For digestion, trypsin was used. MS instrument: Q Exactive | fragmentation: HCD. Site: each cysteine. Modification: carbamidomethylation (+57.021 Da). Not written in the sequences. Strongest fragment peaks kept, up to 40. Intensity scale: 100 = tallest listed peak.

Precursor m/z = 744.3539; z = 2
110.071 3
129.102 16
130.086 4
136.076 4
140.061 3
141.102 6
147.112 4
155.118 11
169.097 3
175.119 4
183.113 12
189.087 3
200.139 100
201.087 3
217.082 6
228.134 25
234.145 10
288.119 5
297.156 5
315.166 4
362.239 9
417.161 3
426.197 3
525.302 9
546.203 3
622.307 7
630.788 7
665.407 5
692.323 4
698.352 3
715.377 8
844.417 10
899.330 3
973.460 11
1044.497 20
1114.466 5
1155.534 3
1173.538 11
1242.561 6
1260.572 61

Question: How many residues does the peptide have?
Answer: It has 12 residues.

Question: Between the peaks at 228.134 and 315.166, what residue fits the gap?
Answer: The step is 87.032; serine (S) has residue mass 87.032 and matches it.

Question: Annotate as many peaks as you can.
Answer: 147.11 [y1], 234.15 [y2], 362.24 [y3], 525.30 [y4], 715.38 [y5], 844.42 [y6], 973.46 [y7], 1044.50 [y8], 1173.54 [y9], 1260.57 [y10], 630.79 [y10(2+)], 228.13 [b2], 315.17 [b3], 129.10 [y1-H2O], 130.09 [y1-NH3], 698.35 [y5-NH3], 1155.53 [y9-H2O], 1242.56 [y10-H2O], 297.16 [b3-H2O], 426.20 [b4-H2O], 200.14 [a2], 189.09 [SE-CO internal], 201.09 [EA internal], 217.08 [SE internal], 288.12 [SEA internal], 417.16 [SEAE internal], 136.08 [imm. Y]

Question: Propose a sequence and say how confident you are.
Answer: NISEAEEW[+3.9949]YKSK [strong]

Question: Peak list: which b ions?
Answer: b2 and b3.

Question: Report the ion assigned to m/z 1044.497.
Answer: The signal at m/z 1044.497 is annotated y8: the last 8 residues (AEEWYKSK), charge 1+.

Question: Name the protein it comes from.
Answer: Desmin (DES, P17661), residues 288 to 299.

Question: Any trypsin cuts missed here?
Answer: n = 1; after K10.